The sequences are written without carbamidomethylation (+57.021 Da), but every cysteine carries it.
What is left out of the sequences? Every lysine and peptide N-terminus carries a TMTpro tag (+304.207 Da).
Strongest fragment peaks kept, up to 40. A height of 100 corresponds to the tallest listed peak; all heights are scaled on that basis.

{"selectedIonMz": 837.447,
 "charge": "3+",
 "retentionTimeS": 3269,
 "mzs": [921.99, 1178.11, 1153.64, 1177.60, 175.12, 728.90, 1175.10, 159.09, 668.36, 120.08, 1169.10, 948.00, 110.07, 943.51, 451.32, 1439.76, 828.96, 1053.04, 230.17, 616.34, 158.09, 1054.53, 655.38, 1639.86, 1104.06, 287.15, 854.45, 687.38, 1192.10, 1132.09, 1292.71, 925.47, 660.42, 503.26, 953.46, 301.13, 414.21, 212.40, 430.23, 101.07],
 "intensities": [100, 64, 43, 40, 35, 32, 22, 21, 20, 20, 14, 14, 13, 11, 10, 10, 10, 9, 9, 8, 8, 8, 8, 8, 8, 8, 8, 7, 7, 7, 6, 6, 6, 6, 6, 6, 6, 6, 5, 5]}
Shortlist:
- TFDWAEFRPIQQALAQER (prob. 99%)
Modified residues: only the fixed ones; Formula: C108[13C]7H173N29[15N]2O32; Theoretical neutral mass: 2509.3038 Da; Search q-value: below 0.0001; Observed mass: 2509.319 Da; Residues whose order the peaks leave open: F2-D3, P9-I10, A15-E17
Identified fragments:
y15(2+): 921.99
y10: 1153.64
y1: 175.12
y12(2+): 728.90
imm(W): 159.09
b3: 668.36
imm(F): 120.08
b13(2+): 948.00
y8: 943.51
y12-NH3: 1439.76
y14(2+): 828.96
y17(2+): 1053.04
y5: 616.34
y1-NH3: 158.09
b6: 1054.53
y11(2+): 655.38
y14-NH3: 1639.86
b4: 854.45
y6: 687.38
y11-NH3: 1292.71
b5: 925.47
y4: 503.26
y3-H2O: 414.21
imm(Q): 101.07

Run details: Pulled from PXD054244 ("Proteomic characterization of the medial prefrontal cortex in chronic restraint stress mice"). Biological source: Mus musculus. Sample details: material: medial prefrontal cortex. Proteolysis: trypsin. For these measurements the instrument was Orbitrap Fusion Lumos.